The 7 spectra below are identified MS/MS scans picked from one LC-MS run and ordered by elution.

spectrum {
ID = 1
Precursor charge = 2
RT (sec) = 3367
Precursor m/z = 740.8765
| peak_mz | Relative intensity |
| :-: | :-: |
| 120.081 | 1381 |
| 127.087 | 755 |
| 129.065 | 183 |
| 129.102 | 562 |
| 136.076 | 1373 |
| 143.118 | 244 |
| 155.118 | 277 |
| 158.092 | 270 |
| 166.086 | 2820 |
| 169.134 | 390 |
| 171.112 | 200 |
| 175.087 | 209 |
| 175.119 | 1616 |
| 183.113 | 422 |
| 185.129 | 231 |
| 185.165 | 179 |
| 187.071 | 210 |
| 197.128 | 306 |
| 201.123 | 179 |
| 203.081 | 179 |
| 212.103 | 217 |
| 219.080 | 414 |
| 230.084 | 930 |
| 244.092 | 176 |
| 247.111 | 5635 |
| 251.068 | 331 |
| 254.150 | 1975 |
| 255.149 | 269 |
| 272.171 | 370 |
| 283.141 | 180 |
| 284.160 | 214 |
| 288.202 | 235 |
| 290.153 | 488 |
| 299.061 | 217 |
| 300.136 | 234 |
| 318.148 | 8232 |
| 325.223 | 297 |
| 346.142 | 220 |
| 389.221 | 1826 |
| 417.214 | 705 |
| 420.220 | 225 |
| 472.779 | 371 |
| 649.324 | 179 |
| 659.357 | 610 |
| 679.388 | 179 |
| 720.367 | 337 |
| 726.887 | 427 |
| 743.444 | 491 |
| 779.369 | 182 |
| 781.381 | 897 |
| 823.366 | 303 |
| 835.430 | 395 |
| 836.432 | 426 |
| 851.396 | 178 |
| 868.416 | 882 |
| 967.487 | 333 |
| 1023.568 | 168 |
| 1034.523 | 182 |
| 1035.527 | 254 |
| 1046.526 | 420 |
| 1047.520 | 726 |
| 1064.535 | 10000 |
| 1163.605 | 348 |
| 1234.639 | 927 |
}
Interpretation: VM(ox)AVPVSPSSFTSR
Posterior probability: 0.99
Identified fragments: F immonium 120.081 | internal-AV-CO 143.118 | y1-NH3 158.092 | internal-VP-CO 169.134 | internal-AV 171.112 | y1 175.119 | b2-CH4SO 183.113 | internal-VP 197.128 | internal-M(ox)A 219.080 | b2 247.111 | b3-CH4SO 254.150 | internal-PVS 284.160 | a3 290.153 | b3-H2O 300.136 | b3 318.148 | a4 389.221 | b4 417.214 | y7 781.381 | y8-NH3 851.396 | y8 868.416 | y9 967.487 | y10-H2O 1046.526 | y10 1064.535 | y11 1163.605 | y12 1234.639

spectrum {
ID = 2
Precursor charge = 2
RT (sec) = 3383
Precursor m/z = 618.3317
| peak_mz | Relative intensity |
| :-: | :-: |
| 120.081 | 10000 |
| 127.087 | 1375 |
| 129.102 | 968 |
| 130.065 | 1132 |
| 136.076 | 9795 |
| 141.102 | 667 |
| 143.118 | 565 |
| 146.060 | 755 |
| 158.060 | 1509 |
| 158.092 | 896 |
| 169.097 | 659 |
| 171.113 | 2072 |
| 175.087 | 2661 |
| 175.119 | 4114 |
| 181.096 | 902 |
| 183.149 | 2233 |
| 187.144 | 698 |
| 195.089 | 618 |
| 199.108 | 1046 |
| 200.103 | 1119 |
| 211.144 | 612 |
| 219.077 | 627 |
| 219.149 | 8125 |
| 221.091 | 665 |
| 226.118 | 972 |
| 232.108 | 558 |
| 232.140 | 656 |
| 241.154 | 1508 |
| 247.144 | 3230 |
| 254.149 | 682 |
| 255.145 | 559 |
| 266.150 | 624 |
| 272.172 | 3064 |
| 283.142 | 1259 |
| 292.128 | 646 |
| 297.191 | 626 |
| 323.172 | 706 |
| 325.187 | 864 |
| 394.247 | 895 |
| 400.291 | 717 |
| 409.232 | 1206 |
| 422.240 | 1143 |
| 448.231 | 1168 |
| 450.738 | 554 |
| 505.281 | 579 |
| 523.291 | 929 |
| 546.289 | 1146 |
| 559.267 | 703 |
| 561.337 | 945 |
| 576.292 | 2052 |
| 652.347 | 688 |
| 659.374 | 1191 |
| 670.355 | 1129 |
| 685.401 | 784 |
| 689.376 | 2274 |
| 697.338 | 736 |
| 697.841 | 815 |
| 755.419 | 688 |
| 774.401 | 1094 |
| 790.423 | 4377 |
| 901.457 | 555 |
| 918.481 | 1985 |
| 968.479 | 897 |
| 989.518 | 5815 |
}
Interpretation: FVAQTIQCIGR
Posterior probability: 0.90
Identified fragments: F immonium 120.081 | internal-VA-CO 143.118 | y1-NH3 158.092 | internal-VA 171.113 | y1 175.119 | internal-AQ 200.103 | a2 219.149 | y2 232.140 | b2 247.144 | y4 448.231 | y8-H2O++ 450.738 | y5-NH3 559.267 | y5 576.292 | y6 689.376 | y7 790.423 | y8-NH3 901.457 | y8 918.481 | y9 989.518

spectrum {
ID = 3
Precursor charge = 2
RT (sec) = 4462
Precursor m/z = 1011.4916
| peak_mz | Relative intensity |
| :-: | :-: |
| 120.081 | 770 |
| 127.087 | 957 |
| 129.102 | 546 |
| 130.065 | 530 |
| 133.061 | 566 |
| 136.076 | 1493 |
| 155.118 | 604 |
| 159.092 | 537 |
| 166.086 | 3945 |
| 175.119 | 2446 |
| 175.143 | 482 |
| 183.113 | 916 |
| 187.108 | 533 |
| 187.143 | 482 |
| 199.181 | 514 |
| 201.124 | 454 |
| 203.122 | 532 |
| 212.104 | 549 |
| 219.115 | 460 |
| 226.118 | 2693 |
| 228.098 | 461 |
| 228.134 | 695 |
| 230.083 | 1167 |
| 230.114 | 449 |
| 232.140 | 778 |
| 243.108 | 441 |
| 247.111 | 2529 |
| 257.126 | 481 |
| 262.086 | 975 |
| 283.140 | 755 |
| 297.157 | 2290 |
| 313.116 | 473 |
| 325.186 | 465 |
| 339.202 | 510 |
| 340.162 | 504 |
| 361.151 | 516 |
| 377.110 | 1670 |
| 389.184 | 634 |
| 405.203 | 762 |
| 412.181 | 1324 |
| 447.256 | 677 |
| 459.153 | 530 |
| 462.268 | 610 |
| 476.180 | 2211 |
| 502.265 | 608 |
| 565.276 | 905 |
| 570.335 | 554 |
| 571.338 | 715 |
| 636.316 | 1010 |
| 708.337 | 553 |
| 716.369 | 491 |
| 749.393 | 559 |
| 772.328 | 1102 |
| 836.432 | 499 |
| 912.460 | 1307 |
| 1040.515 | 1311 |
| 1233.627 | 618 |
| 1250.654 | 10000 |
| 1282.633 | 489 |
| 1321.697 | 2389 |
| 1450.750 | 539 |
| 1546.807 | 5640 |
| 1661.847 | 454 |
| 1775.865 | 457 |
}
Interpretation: VM[+15.9949]NDPQAPLQYLACSSLR
Posterior probability: 0.90
Identified fragments: Y immonium 136.076 | y1 175.119 | b2-CH4SO 183.113 | internal-SL 201.124 | a2 219.115 | internal-PQ 226.118 | b2 247.111 | internal-M[+15.9949]N 262.086 | b3-CH4SO 297.157 | internal-PLQ 339.202 | b3 361.151 | internal-M[+15.9949]ND 377.110 | b4-CH4SO 412.181 | b4-NH3 459.153 | y4 462.268 | b4 476.180 | internal-PLQY 502.265 | y5 565.276 | y6 636.316 | y13-H2O++ 716.369 | y7 749.393 | b7 772.328 | y8 912.460 | y9 1040.515 | y11-NH3 1233.627 | y11 1250.654 | y12 1321.697 | y14 1546.807 | y15 1661.847 | y16 1775.865

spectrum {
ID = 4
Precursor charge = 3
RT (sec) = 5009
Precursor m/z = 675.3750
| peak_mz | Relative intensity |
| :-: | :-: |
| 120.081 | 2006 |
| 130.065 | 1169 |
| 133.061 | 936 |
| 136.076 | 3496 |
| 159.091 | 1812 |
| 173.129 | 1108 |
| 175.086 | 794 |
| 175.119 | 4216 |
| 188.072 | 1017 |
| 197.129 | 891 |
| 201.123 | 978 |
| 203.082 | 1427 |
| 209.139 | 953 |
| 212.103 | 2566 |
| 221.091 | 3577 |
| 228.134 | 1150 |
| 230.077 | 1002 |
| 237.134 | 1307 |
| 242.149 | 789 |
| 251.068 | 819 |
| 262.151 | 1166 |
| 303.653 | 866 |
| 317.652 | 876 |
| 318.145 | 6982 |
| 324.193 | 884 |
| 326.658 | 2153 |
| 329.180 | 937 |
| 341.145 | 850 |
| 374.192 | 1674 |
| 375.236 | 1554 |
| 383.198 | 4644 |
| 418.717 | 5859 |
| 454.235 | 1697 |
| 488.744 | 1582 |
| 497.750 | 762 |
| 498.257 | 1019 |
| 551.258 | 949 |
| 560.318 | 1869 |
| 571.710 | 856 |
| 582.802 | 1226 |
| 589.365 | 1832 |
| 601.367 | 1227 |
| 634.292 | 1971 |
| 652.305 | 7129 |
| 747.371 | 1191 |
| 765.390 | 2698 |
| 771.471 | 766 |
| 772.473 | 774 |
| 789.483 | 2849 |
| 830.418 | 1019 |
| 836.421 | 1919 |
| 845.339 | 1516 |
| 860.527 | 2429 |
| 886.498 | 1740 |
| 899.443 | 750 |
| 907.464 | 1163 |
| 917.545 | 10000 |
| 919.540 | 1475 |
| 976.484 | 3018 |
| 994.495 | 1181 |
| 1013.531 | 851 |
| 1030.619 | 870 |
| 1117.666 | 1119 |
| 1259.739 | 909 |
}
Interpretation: HVEANTIAASLGALSTIISR
Posterior probability: 0.99
Identified fragments: internal-SL-CO 173.129 | y1 175.119 | internal-SL 201.123 | a2 209.139 | b2 237.134 | internal-LGA 242.149 | y2 262.151 | b6-H2O++ 317.652 | b6-NH3++ 318.145 | b6++ 326.658 | internal-NTI 329.180 | b7-H2O++ 374.192 | y3 375.236 | b7++ 383.198 | b8++ 418.717 | b9++ 454.235 | b10-H2O++ 488.744 | b10++ 497.750 | b5 551.258 | b12++ 582.802 | y5 589.365 | b6-H2O 634.292 | b6 652.305 | b7-H2O 747.371 | b7 765.390 | y7-H2O 771.471 | y7 789.483 | b8 836.421 | y8 860.527 | b9 907.464 | y9 917.545 | b10-H2O 976.484 | b10 994.495 | y10 1030.619 | y11 1117.666 | y13 1259.739

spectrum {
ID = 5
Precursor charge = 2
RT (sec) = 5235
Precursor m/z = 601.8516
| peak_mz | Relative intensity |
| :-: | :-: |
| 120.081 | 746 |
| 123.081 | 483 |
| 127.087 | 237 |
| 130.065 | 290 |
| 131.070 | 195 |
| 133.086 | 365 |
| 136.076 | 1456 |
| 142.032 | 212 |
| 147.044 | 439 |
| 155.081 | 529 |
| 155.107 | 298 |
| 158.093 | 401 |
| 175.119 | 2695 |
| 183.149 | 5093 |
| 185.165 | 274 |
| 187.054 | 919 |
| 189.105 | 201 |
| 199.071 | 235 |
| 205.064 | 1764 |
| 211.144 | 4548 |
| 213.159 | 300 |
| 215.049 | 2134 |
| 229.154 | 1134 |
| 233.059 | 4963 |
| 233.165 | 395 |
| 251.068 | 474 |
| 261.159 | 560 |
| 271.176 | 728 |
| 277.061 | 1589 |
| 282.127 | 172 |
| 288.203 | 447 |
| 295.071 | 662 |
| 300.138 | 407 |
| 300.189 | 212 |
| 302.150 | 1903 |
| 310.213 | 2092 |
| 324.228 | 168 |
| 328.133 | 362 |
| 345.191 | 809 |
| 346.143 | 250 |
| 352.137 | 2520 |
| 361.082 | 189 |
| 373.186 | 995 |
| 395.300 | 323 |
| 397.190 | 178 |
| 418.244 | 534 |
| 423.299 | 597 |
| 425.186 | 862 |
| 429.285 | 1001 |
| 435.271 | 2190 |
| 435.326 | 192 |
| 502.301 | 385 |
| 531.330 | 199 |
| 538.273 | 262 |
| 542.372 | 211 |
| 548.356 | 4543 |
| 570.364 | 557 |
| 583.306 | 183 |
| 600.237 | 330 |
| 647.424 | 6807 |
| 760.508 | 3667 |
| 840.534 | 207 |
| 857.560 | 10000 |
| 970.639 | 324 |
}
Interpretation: ECLPLVIFIR
Posterior probability: 0.90
Identified fragments: F immonium 120.081 | y1-NH3 158.093 | y1 175.119 | internal-LP-CO 183.149 | internal-LV-CO 185.165 | a2 205.064 | internal-LP 211.144 | internal-LV 213.159 | b2-H2O 215.049 | b2 233.059 | internal-IF-CO 233.165 | internal-IF 261.159 | y2-NH3 271.176 | y2 288.203 | internal-PLV 310.213 | internal-LPL 324.228 | b3-H2O 328.133 | b3 346.143 | y3-NH3 418.244 | internal-LPLV 423.299 | b4-H2O 425.186 | y7++ 429.285 | y3 435.271 | y4-NH3 531.330 | b5-H2O 538.273 | y4 548.356 | internal-PLVIF 570.364 | y5 647.424 | y6 760.508 | y7-NH3 840.534 | y7 857.560 | y8 970.639

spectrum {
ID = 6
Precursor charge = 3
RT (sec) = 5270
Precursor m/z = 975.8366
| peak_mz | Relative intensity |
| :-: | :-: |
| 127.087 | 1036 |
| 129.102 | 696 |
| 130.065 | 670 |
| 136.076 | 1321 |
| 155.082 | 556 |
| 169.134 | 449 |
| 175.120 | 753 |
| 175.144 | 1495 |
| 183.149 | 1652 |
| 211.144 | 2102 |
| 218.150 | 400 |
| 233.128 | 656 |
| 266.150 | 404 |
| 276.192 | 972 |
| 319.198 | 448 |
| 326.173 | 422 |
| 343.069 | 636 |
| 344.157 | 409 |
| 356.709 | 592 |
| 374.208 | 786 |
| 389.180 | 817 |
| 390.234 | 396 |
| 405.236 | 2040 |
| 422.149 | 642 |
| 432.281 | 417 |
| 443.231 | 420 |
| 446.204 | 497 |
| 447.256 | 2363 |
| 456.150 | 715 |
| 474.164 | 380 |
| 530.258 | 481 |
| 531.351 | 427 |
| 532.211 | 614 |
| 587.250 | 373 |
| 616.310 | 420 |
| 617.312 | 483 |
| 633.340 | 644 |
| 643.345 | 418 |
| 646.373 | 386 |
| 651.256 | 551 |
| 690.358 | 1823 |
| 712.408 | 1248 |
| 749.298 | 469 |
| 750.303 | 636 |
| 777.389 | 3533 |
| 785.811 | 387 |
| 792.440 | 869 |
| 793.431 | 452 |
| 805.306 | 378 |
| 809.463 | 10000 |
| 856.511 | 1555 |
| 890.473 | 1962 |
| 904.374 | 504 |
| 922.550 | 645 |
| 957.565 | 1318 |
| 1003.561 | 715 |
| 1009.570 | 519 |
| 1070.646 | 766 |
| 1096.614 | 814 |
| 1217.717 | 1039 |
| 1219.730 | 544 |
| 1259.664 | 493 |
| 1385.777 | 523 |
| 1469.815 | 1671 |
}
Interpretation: ECDALGSEVGPVSVIPLYSSLPPALQQR
Posterior probability: 0.90
Identified fragments: Y immonium 136.076 | y1 175.120 | internal-PPA 266.150 | y6++ 356.709 | internal-PLY 374.208 | y7++ 405.236 | b5 532.211 | y6 712.408 | y7-NH3 792.440 | b8 805.306 | y7 809.463 | b9 904.374 | y8 922.550 | y9 1009.570 | y10 1096.614 | y11 1259.664 | y13 1469.815

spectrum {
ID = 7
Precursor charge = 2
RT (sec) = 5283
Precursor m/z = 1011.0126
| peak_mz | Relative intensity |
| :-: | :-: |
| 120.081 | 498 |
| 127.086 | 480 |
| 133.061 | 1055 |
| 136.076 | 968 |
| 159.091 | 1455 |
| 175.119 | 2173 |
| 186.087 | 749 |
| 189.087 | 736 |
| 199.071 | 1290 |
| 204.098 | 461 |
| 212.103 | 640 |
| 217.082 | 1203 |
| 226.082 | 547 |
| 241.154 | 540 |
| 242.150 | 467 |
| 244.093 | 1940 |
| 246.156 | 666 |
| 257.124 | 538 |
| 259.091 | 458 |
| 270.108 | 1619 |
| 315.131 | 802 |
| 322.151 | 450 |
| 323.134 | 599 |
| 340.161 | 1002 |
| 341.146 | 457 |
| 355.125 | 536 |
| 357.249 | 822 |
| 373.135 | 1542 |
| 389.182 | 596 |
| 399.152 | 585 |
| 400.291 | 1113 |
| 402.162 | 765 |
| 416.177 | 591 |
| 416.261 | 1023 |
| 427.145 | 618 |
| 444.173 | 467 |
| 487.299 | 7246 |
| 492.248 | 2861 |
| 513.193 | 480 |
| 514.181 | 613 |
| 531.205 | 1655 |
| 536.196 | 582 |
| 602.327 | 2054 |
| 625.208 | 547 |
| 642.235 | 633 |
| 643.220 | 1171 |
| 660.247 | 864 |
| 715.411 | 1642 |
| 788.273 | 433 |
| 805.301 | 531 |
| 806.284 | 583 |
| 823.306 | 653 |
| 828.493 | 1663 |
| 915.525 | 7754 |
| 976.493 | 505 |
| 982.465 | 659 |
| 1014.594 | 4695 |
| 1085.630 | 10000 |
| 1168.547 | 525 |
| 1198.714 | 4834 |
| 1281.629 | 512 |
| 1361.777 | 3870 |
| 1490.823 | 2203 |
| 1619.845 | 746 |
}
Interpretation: DTANEEYIAVSLLDAGLAR
Posterior probability: 0.99
Identified fragments: Y immonium 136.076 | y1 175.119 | internal-AN 186.087 | a2 189.087 | b2-H2O 199.071 | b2 217.082 | internal-NE-H2O 226.082 | internal-AGL 242.150 | internal-NE 244.093 | y2 246.156 | internal-EE 259.091 | b3-H2O 270.108 | internal-ANE 315.131 | internal-NEE-H2O 355.125 | internal-NEE 373.135 | b4 402.162 | internal-TANE 416.177 | y4 416.261 | internal-ANEE 444.173 | y5 487.299 | b5-H2O 513.193 | b5-NH3 514.181 | b5 531.205 | internal-NEEY 536.196 | y6 602.327 | b6-H2O 642.235 | b6-NH3 643.220 | b6 660.247 | y7 715.411 | b7-H2O 805.301 | b7-NH3 806.284 | b7 823.306 | y8 828.493 | y9 915.525 | y10 1014.594 | y11 1085.630 | y12 1198.714 | y13 1361.777 | y14 1490.823

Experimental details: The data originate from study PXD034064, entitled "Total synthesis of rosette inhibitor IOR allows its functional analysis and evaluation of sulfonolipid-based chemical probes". The study examines the function and protein binding partners of the bacterial sulfonolipid IOR-1A, an inhibitor of rosette formation in the choanoflagellate Salpingoeca rosetta. Synthetic photoaffinity IOR probes were applied to live cells or lysates of S. rosetta and of the bacteria Algoriphagus machipongonensis and Echinicola pacifica. After UV crosslinking, probe-bound proteins were enriched and identified by chemical proteomics. Proteins were digested with trypsin.